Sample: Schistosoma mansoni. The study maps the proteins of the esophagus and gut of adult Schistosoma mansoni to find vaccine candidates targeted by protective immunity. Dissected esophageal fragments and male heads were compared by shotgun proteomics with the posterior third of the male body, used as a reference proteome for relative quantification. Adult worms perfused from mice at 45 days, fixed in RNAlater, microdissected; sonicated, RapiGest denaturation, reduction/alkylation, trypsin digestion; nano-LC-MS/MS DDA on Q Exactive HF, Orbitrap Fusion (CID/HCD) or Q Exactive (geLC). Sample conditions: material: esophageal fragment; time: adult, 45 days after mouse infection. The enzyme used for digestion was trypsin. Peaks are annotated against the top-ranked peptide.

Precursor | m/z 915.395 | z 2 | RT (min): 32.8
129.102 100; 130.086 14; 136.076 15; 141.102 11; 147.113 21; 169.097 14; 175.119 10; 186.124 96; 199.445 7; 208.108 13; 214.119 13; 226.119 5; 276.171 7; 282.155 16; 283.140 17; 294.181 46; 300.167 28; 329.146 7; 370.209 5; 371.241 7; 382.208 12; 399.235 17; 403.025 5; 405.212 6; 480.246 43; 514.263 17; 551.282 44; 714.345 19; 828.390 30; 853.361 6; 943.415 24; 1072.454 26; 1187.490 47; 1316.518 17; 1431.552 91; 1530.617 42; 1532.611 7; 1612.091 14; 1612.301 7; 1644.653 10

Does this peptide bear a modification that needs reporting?
No, none.

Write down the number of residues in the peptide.
Its length is 16 residues.

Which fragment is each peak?
y1+ at 147.113 | y2+ at 294.181 | y4+ at 480.246 | y5+ at 551.282 | y6+ at 714.345 | y7+ at 828.390 | y8+ at 943.415 | y9+ at 1072.454 | y10+ at 1187.490 | y11+ at 1316.518 | y12+ at 1431.552 | y13+ at 1530.617 | y14+ at 1644.653 | b2+ at 186.124 | b3+ at 300.167 | b4+ at 399.235 | b5+ at 514.263 | y1-H2O+ at 129.102 | y1-NH3+ at 130.086 | y2-H2O+ at 276.171 | y3-H2O+ at 405.212 | b2-NH3+ at 169.097 | b3-H2O+ at 282.155 | b3-NH3+ at 283.140 | b4-NH3+ at 382.208 | a4+ at 371.241 | NV internal at 214.119 | NVD internal at 329.146 | imm(Y) at 136.076

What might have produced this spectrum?
1. GKNVDEDEDNYAGEFK (0.99)

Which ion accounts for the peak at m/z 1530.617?
The peak at m/z 1530.617 is y13+: the last 13 residues (VDEDEDNYAGEFK), charge 1+.

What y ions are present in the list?
y1, y2, y4, y5, y6, y7, y8, y9, y10, y11, y12, y13 and y14.